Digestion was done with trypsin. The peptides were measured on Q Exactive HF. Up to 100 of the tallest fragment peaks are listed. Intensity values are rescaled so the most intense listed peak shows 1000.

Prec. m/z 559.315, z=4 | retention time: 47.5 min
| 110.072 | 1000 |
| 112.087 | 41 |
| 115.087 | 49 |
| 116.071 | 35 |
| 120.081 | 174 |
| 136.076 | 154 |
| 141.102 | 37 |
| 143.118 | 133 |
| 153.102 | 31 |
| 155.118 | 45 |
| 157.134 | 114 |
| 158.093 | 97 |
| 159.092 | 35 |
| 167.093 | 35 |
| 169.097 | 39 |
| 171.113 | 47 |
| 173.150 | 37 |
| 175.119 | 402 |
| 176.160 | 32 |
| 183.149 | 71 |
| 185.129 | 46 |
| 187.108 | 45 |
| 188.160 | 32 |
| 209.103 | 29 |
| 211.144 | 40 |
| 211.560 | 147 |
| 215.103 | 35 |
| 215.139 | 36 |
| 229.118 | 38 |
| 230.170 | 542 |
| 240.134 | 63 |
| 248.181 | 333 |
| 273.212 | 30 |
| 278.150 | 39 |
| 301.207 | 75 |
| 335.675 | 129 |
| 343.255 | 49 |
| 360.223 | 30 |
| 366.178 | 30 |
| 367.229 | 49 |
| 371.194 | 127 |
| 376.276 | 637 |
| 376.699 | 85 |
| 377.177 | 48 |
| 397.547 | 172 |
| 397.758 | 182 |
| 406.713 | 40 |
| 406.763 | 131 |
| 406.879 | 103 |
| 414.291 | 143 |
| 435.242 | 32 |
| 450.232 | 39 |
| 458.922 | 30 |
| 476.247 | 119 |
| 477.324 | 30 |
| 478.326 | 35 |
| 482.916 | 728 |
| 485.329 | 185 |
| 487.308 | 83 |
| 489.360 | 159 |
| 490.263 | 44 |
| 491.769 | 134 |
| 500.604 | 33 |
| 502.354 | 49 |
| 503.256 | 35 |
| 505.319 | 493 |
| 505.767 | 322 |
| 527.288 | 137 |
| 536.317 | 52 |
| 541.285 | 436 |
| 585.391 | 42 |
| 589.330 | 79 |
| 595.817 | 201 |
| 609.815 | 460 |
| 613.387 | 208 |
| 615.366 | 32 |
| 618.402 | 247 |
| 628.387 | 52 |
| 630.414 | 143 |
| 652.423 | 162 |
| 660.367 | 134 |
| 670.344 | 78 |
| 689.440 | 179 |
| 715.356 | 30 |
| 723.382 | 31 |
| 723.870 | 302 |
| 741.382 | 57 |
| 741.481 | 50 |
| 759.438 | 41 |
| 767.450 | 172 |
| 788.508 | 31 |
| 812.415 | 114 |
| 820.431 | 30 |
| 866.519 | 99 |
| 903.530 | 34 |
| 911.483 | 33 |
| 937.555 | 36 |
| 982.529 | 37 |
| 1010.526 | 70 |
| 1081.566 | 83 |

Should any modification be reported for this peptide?
Yes, it has a TMT 6/10/11-plex tag on the N-terminus and a TMT 6/10/11-plex tag on K15.

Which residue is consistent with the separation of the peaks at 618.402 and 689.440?
Observed 71.038, residue mass 71.037, matched to alanine (A).

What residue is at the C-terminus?
Lysine (K).

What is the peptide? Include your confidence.
(+229.16)-FRYGQEAHLDVALEK(+229.16) (confident)

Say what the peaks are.
376.276: y1; 505.319: y2; 618.402: y3; 689.440: y4; 788.508: y5; 903.530: y6; 1010.526: b6; 505.767: b6^2+; 1081.566: b7; 541.285: b7^2+; 609.815: b8^2+; 406.879: b8^3+; 723.870: b10^2+; 482.916: b10^3+; 487.308: y2-18; 715.356: b10-17^2+; 982.529: a6; 143.118: internal-VA-28; 157.134: internal-AL-28; 171.113: internal-VA; 185.129: internal-AL; 187.108: internal-DV-28; 209.103: internal-AH; 215.103: internal-DV; 229.118: internal-LD; 366.178: internal-HLD; 110.072: imm(H); 112.087: imm(R-17); 120.081: imm(F); 136.076: imm(Y); 230.170: whole tag